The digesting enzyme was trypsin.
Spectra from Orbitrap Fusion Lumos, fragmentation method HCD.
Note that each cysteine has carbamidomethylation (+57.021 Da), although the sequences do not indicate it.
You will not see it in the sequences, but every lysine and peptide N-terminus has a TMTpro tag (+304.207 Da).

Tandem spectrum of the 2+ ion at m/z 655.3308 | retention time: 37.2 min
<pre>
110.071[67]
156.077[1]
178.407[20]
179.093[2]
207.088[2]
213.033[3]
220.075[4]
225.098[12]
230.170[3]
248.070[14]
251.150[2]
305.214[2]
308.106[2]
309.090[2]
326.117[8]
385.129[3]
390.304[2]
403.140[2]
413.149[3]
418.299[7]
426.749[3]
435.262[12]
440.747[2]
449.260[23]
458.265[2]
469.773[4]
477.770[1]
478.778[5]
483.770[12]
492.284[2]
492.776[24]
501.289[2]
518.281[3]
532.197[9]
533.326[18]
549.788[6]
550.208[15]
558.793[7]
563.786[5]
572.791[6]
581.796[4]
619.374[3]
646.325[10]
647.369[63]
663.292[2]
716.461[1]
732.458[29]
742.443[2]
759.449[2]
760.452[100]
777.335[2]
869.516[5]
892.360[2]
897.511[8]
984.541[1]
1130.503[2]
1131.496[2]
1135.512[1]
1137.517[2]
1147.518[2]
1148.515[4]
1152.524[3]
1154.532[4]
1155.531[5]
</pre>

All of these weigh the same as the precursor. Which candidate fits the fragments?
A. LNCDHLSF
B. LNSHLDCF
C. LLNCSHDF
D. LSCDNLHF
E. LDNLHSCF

Option E: LDNLHSCF.

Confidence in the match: confident, 99%
Explained peaks: 110.071: immonium H, 207.088: internal HS-H2O, 220.075: internal SC-CO, 225.098: internal HS, 248.070: internal SC, 251.150: internal LH, 305.214: whole tag, 308.106: y2-H2O, 326.117: y2, 385.129: internal HSC, 390.304: a1, 413.149: y3, 418.299: b1, 440.747: b5-NH3++, 449.260: b5++, 483.770: b6-H2O++, 492.776: b6++, 532.197: y4-H2O, 533.326: b2, 550.208: y4, 563.786: b7-H2O++, 572.791: b7++, 619.374: a3, 646.325: parent-H2O++, 647.369: b3, 663.292: y5, 732.458: a4, 742.443: b4-H2O, 760.452: b4, 777.335: y6, 869.516: a5, 892.360: y7, 897.511: b5, 984.541: b6